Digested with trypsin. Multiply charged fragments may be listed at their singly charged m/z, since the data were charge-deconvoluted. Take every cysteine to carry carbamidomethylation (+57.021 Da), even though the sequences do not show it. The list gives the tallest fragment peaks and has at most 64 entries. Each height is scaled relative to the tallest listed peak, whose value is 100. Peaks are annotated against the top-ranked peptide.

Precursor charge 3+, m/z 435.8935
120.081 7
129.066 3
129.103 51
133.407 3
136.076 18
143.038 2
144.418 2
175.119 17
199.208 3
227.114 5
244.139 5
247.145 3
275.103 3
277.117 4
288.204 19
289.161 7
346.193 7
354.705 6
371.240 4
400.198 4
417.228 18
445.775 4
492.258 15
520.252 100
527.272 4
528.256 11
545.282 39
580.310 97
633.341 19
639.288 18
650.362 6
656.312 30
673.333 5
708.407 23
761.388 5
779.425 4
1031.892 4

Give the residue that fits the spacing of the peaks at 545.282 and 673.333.
Gap 128.051: glutamine (Q), residue mass 128.059.

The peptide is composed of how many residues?
Residue count: 10.

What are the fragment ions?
[(175.12, "y1"), (289.16, "y2"), (417.23, "y3"), (545.28, "y4"), (673.33, "y5"), (244.14, "b2"), (520.25, "b4"), (633.34, "b5"), (761.39, "b6"), (400.20, "y3-NH3"), (527.27, "y4-H2O"), (528.26, "y4-NH3"), (656.31, "y5-NH3"), (227.11, "b2-NH3"), (492.26, "a4"), (277.12, "int FE"), (120.08, "immonium F")]

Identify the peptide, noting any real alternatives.
SRFEIQQQNR (99%)

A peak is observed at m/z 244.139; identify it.
The ion b2 accounts for m/z 244.139: the first 2 residues (SR), charge 1+.